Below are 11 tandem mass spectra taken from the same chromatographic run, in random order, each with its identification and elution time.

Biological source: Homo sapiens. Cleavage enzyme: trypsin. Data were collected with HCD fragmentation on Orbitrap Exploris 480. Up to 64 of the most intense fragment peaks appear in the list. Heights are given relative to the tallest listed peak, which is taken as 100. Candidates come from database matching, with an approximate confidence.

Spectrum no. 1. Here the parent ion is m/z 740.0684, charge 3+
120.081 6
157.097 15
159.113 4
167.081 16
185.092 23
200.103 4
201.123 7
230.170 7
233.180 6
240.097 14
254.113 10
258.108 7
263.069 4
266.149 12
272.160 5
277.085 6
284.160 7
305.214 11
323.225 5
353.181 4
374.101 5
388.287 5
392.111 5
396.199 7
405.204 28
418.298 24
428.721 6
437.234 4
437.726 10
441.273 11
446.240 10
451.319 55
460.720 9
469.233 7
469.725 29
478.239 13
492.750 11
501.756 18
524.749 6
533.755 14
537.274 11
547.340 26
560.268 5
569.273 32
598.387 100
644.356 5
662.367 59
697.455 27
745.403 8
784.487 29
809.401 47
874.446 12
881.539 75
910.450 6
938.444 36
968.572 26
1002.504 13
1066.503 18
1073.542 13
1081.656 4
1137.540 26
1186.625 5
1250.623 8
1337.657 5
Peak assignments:
y1 +K[TMTpro]	451.319
y2 +F	598.387
y3 +V	697.455
y4 +S	784.487
y5 +P	881.539
y5²⁺	441.273
y6 +S	968.572
y7 +L	1081.656
b1 +[TMTpro]-L	418.298
b2 +E	547.340
b3 +D	662.367
b4 +M[Oxidation]	809.401
b5 +E	938.444
b6 +Q	1066.503
b7 +A	1137.540
b8 +L	1250.623
b9 +S	1337.657
b3-H2O	644.356
b4-CH4SO	745.403
b5-CH4SO	874.446
b6-CH4SO	1002.504
b7-CH4SO	1073.542
b8-CH4SO	1186.625
a5	910.450
int. SP-CO	157.097
int. SP-H2O	167.081
int. SP	185.092
int. QA	200.103
int. LS	201.123
int. EQ-H2O	240.097
int. EQ	258.108
int. DM[Oxidation]	263.069
int. PSV-H2O	266.149
int. ALS	272.160
int. M[Oxidation]E	277.085
int. PSV	284.160
int. EDM[Oxidation]-H2O	374.101
int. EDM[Oxidation]	392.111
Imm-F	120.081
tag ion	305.214
Plausible peptides:
1) [TMTpro]-LEDM[Oxidation]EQALSPSVFK[TMTpro] - near certain, 99%
Recorded at 88.0 min

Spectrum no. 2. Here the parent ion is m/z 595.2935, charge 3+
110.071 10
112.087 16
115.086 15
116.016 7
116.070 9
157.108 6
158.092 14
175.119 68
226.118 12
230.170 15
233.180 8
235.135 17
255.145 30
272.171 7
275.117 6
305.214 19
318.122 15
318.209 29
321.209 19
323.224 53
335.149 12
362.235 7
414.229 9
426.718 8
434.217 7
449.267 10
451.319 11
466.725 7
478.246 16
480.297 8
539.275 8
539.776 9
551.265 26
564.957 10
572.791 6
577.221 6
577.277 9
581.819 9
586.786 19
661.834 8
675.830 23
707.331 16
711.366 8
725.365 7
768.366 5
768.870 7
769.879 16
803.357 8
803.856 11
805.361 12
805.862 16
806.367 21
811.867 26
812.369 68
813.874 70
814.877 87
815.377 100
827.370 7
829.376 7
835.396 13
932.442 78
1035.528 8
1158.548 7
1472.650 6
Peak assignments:
y1 +R	175.119
y2 +C[Carbamidomethyl]	335.149
y3 +V	434.217
y5 +LC[Carbamidomethyl]	707.331
y6 +Q	835.396
y7 +P	932.442
y7²⁺	466.725
b1 +[TMTpro]-G	362.235
b2 +S	449.267
b5²⁺ +C[Carbamidomethyl]SR	426.718
b7²⁺ +PQ	539.275
b9²⁺ +LC[Carbamidomethyl]	675.830
b10²⁺ +V	725.365
y1-H2O	157.108
y1-NH3	158.092
y2-NH3	318.122
y4-NH3	577.221
y9-NH3	1158.548
Imm-R-NH3	112.087
tag ion	305.214
b7²⁺+i	539.776
Plausible peptides:
1) [TMTpro]-GSC[Carbamidomethyl]SRPQLC[Carbamidomethyl]VC[Carbamidomethyl]R - near certain, 99%
Recorded at 32.9 min

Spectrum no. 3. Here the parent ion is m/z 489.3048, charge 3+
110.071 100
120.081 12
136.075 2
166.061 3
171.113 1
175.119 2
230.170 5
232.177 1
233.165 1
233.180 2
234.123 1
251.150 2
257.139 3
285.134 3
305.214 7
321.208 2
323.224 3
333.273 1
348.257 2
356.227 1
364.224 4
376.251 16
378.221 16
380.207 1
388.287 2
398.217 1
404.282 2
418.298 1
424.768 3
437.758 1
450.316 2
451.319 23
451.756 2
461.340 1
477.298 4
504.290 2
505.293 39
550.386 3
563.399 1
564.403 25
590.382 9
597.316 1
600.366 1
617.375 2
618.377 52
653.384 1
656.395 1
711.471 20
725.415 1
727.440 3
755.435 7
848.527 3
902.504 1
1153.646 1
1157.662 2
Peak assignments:
y1 +K[TMTpro]	451.319
y2 +L	564.403
y3 +F	711.471
y4 +H	848.527
y4²⁺	424.768
y5³⁺ +I	321.208
y6³⁺ +E	364.224
b1 +[TMTpro]-A	376.251
b2 +E	505.293
b3 +I	618.377
b4 +H	755.435
b4²⁺	378.221
b5 +F	902.504
b5²⁺	451.756
b3-H2O	600.366
a1	348.257
a2	477.298
a3	590.382
a4	727.440
int. IH	251.150
int. HF-CO	257.139
int. HF	285.134
int. IHF	398.217
Imm-H	110.071
Imm-F	120.081
tag ion	305.214
Plausible peptides:
1) [TMTpro]-AEIHFLK[TMTpro] - near certain, 99%
Recorded at 66.8 min

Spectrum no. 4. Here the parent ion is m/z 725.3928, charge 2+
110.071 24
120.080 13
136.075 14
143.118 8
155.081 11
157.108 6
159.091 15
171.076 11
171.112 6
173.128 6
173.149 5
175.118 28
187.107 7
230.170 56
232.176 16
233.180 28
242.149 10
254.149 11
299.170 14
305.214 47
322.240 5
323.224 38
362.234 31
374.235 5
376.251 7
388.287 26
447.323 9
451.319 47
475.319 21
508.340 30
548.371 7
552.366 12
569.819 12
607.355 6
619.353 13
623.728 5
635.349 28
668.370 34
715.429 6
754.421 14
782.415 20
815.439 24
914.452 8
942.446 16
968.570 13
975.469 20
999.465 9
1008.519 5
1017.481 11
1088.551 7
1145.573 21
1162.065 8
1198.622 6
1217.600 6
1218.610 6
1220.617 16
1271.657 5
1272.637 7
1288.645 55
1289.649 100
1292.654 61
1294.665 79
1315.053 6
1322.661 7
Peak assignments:
y1 +K[TMTpro]	451.319
y2 +G	508.340
y3 +C[Carbamidomethyl]	668.370
y4 +F	815.439
y5 +C[Carbamidomethyl]	975.469
y6 +L	1088.551
b1 +[TMTpro]-G	362.234
b2 +L	475.319
b3 +C[Carbamidomethyl]	635.349
b4 +F	782.415
b5 +C[Carbamidomethyl]	942.446
b6 +G	999.465
a2	447.323
a3	607.355
a4	754.421
a5	914.452
Imm-F	120.080
tag ion	305.214
Plausible peptides:
1) [TMTpro]-GLC[Carbamidomethyl]FC[Carbamidomethyl]GK[TMTpro] - near certain, 99%
Recorded at 66.4 min

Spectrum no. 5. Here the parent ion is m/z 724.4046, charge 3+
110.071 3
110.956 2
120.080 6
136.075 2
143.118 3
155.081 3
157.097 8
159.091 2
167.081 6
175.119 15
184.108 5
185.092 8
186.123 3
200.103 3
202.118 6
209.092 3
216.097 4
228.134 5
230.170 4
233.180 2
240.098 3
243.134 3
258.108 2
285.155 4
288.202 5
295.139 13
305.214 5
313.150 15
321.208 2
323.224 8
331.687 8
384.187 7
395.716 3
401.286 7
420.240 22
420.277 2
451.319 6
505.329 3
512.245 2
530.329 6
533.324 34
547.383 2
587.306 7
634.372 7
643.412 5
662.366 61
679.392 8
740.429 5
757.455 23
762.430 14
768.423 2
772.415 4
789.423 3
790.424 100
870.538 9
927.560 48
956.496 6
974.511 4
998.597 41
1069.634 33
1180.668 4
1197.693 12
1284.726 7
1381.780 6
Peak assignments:
y1 +R	175.119
y2 +I	288.202
y3 +I	401.286
y4 +E	530.329
y5 +L	643.412
y6 +N	757.455
y7 +I	870.538
y8 +G	927.560
y9 +A	998.597
y10 +A	1069.634
y11 +Q	1197.693
y12 +S	1284.726
y13 +P	1381.780
b1 +[TMTpro]-D	420.240
b2 +L	533.324
b3 +E	662.366
b4 +Q	790.424
b6 +PS	974.511
y6-NH3	740.429
y11-NH3	1180.668
b4-H2O	772.415
b6-H2O	956.496
a2	505.329
a3	634.372
a4	762.430
int. PS-CO	157.097
int. PS-H2O	167.081
int. PS	185.092
int. QA	200.103
int. SQ	216.097
int. IN	228.134
int. EQ-H2O	240.098
int. LE	243.134
int. EQ	258.108
int. GIN	285.155
int. QPS-H2O	295.139
int. QPS	313.150
int. PSQA	384.187
int. PSQAAG	512.245
tag ion	305.214
Plausible peptides:
1) [TMTpro]-DLEQPSQAAGINLEIIR - near certain, 99%
Recorded at 91.7 min

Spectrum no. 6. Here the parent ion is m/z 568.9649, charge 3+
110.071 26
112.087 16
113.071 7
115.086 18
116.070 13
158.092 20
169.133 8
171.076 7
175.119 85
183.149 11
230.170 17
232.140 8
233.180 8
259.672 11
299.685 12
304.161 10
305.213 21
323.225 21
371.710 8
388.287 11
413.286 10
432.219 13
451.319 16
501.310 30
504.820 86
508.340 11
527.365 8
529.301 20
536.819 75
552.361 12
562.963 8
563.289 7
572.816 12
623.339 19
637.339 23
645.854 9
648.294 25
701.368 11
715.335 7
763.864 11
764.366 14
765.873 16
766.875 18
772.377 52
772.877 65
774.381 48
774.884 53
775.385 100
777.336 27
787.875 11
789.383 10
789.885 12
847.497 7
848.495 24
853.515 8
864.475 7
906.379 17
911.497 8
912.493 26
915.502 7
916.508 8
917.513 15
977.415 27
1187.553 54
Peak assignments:
y1 +R	175.119
y2 +E	304.161
y3 +Q	432.219
y5 +SE	648.294
y6 +E	777.336
y7 +E	906.379
y8 +A	977.415
y10 +PL	1187.553
b2²⁺ +[TMTpro]-GR	259.672
b7²⁺	529.301
b8²⁺ +S	572.816
b9²⁺ +E	637.339
b10²⁺ +Q	701.368
y1-NH3	158.092
b2-NH3	501.310
b3-NH3²⁺	299.685
parent-H2O³⁺	562.963
parent-NH3³⁺	563.289
Imm-R-NH3	112.087
tag ion	305.213
Plausible peptides:
1) [TMTpro]-GRPLAEESEQER - near certain, 99%
Recorded at 24.5 min

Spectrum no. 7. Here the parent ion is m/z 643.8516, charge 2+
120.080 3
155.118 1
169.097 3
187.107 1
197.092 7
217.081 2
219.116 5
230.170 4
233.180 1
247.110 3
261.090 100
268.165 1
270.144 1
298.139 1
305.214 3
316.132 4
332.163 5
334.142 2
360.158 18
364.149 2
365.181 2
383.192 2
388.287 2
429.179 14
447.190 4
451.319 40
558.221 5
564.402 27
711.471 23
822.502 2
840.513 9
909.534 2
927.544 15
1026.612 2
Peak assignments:
y1 +K[TMTpro]	451.319
y2 +L	564.402
y3 +F	711.471
y4 +E	840.513
y5 +S	927.544
y6 +V	1026.612
b2 +[Acetyl]-AM[Oxidation]	261.090
b3 +V	360.158
b4 +S	447.190
y4-H2O	822.502
y5-H2O	909.534
b2-CH4SO	197.092
b4-CH4SO	383.192
b4-H2O	429.179
b5-H2O	558.221
a3	332.163
int. VS-H2O	169.097
int. VS	187.107
int. SE	217.081
int. M[Oxidation]V-CO	219.116
int. M[Oxidation]V	247.110
int. M[Oxidation]VS-H2O	316.132
int. M[Oxidation]VS	334.142
int. SEF	364.149
Imm-F	120.080
tag ion	305.214
Plausible peptides:
1) [Acetyl]-AM[Oxidation]VSEFLK[TMTpro] - near certain, 99%
Recorded at 93.2 min

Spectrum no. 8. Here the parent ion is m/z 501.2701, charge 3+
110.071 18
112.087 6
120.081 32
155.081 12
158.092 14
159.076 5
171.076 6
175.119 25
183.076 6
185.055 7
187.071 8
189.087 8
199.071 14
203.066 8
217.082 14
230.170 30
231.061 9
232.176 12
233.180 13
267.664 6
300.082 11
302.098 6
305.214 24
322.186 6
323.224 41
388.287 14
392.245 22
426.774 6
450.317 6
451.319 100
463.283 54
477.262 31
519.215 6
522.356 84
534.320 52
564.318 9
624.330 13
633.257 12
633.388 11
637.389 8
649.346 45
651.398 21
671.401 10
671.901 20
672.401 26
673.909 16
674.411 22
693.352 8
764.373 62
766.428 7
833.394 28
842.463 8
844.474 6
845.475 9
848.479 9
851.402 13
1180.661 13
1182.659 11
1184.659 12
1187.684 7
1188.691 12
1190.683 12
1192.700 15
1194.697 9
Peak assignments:
y1 +K[TMTpro]	451.319
y2 +A	522.356
y3 +E	651.398
b1 +[TMTpro]-S	392.245
b2 +A	463.283
b3 +A	534.320
b4 +D	649.346
b5 +D	764.373
b6 +S	851.402
y3-H2O	633.388
b6-H2O	833.394
int. AD-CO	159.076
int. DS-H2O	185.055
int. AD	187.071
int. SE-CO	189.087
int. SE-H2O	199.071
int. DS	203.066
int. SE	217.082
int. DD	231.061
int. ADD	302.098
tag ion	305.214
Plausible peptides:
1) [TMTpro]-SAADDSEAK[TMTpro] - near certain, 99%
Recorded at 29.6 min

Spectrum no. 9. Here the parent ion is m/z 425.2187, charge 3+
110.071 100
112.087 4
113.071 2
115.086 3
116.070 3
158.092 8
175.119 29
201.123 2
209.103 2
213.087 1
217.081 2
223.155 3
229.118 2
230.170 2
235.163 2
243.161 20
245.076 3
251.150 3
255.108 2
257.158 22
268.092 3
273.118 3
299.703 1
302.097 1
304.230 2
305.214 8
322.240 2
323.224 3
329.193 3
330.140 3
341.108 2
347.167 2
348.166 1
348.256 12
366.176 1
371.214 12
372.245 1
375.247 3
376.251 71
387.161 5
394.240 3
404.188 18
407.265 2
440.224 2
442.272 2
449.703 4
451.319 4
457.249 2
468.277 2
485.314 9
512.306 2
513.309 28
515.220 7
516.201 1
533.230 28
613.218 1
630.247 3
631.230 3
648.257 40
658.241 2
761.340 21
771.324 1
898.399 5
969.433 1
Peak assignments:
y1 +R	175.119
y3 +GD	347.167
y4 +G	404.188
y5 +E	533.230
y6 +D	648.257
y7 +L	761.340
y8 +H	898.399
y8²⁺	449.703
b1 +[TMTpro]-A	376.251
b2 +H	513.309
b2²⁺	257.158
b4²⁺ +LD	371.214
y1-NH3	158.092
y2-NH3	273.118
y3-NH3	330.140
y4-NH3	387.161
y5-H2O	515.220
y5-NH3	516.201
y6-H2O	630.247
y6-NH3	631.230
a1	348.256
a2	485.314
int. LD-CO	201.123
int. DE-CO	217.081
int. HL-CO	223.155
int. LD	229.118
int. DE	245.076
int. HL	251.150
int. DEG	302.097
int. HLD	366.176
Imm-H	110.071
Imm-R-NH3	112.087
tag ion	305.214
Plausible peptides:
1) [TMTpro]-AHLDEGGDR - near certain, 99%
Recorded at 22.4 min

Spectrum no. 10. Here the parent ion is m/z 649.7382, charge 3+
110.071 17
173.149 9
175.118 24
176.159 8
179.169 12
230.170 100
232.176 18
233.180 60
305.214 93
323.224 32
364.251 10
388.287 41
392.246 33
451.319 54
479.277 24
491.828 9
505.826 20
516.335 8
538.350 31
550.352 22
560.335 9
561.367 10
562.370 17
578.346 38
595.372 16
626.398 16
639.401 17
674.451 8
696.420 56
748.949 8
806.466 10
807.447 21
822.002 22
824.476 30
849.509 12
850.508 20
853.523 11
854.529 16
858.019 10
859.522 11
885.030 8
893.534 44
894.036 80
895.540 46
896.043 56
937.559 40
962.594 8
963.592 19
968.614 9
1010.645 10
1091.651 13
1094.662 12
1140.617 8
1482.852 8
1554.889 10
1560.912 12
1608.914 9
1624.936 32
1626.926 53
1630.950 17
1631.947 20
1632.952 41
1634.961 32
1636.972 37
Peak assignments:
y1 +K[TMTpro]	451.319
y2 +S	538.350
y3 +T	639.401
y4 +G	696.420
y5 +Q	824.476
y6 +L	937.559
b1 +[TMTpro]-S	392.246
b2 +S	479.277
b3 +V	578.346
b4 +K[TMTpro]	1010.645
b4²⁺	505.826
b5²⁺ +L	562.370
b6²⁺ +Q	626.398
b9²⁺ +GTS	748.949
y5-H2O	806.466
y5-NH3	807.447
b3-H2O	560.335
a1	364.251
a3	550.352
int. K[TMTpro]LQ	674.451
tag ion	305.214
Plausible peptides:
1) [TMTpro]-SSVK[TMTpro]LQGTSK[TMTpro] - near certain, 99%
Recorded at 43.1 min

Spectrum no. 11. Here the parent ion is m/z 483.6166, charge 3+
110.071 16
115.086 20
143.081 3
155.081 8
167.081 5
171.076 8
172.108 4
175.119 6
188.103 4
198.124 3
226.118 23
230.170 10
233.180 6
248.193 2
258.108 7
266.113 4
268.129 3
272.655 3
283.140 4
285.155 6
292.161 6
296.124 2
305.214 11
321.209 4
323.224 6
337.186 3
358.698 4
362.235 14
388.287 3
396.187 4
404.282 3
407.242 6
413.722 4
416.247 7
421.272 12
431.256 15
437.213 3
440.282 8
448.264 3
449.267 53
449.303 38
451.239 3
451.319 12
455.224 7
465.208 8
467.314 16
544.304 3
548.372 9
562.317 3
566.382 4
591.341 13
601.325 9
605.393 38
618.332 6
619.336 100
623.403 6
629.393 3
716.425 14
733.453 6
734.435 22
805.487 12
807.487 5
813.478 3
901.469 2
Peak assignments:
y1 +K[TMTpro]	451.319
y2 +P	548.372
y4 +GQ	733.453
b2 +[TMTpro]-QE	562.317
b3 +G	619.336
b6 +PGQ	901.469
y4-NH3	716.425
y5-NH3	813.478
y5-NH3²⁺	407.242
b2-H2O	544.304
b3-H2O	601.325
a3	591.341
int. PGQ	283.140
tag ion	305.214
Plausible peptides:
1) [TMTpro]-QEGPGQPK[TMTpro] - very likely, 85%
2) [TMTpro]-QEGPQGPK[TMTpro] - long shot, 10%
These differ by one swap of neighbours.
Recorded at 30.3 min